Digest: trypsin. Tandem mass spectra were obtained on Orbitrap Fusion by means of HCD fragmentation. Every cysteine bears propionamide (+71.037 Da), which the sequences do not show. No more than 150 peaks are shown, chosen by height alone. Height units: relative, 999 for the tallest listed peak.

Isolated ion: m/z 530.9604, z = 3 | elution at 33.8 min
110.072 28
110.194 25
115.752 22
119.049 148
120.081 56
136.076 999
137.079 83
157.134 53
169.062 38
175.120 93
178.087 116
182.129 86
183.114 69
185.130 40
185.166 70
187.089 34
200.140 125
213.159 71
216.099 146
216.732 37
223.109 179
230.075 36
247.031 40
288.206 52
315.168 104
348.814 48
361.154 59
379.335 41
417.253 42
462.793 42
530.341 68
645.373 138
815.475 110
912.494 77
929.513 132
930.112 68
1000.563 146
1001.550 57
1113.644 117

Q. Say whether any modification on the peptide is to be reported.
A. No, none.

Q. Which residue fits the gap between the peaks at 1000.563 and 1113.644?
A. The interval measures 113.081 and matches leucine or isoleucine (L/I), residue mass 113.084.

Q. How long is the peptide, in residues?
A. The peptide is 14 residues long.

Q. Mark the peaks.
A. 175.120 (y_1+), 288.206 (y_2+), 645.373 (y_5+), 815.475 (y_7+), 929.513 (y_8+), 1000.563 (y_9+), 1113.644 (y_10+), 200.140 (y_3-NH3++), 912.494 (y_8-NH3+), 361.154 (b_3-H2O+), 223.109 (a_2+), 157.134 (int. LA-CO), 185.130 (int. LA), 185.166 (int. VL-CO), 213.159 (int. VL), 216.099 (int. SQ), 315.168 (int. SQV), 136.076 (Imm-Y), 137.079 (Imm-Y isotope)

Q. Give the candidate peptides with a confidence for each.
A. YSQVLANGLDNKLR
Match probability: 0.99